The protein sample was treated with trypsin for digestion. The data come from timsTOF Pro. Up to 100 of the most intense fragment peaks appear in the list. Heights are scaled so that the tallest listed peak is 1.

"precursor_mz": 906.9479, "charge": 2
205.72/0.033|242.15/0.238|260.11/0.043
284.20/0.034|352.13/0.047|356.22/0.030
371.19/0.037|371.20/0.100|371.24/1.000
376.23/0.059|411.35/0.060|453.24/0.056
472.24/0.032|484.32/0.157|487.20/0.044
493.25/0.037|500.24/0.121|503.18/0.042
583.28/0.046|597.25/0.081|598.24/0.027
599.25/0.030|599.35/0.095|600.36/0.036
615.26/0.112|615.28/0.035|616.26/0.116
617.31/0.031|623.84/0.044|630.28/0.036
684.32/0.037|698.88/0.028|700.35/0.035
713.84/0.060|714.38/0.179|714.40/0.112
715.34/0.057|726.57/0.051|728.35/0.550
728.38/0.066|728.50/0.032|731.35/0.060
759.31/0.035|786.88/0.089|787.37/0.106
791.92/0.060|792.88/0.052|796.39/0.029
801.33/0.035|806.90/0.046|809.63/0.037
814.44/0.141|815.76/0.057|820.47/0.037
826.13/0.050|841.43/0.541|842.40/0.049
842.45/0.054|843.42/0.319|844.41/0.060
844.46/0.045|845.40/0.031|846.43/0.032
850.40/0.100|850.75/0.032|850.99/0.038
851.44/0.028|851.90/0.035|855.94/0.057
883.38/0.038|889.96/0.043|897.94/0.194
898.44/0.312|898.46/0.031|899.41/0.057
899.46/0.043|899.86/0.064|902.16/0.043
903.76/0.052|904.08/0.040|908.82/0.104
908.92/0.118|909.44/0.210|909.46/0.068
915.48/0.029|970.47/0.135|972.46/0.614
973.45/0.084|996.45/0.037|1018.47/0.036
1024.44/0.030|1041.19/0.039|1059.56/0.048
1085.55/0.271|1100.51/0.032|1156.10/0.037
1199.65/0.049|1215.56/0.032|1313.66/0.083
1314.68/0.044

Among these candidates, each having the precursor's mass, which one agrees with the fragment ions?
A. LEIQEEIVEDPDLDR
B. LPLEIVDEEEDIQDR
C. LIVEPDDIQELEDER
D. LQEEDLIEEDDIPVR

D

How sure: confident, 99%
Assigned peaks: 371.24 -> y3, 484.32 -> y4, 599.35 -> y5, 714.38 -> y6, 843.42 -> y7, 972.46 -> y8, 1085.55 -> y9, 1313.66 -> y11, 850.40 -> y14++, 242.15 -> b2, 371.19 -> b3, 500.24 -> b4, 615.26 -> b5, 728.35 -> b6, 841.43 -> b7, 970.47 -> b8, 597.25 -> b5-H2O, 598.24 -> b5-NH3, 472.24 -> a4, 700.35 -> a6, 897.94 -> precursor-H2O++, 898.44 -> precursor-NH3++, 487.20 -> internal EEDL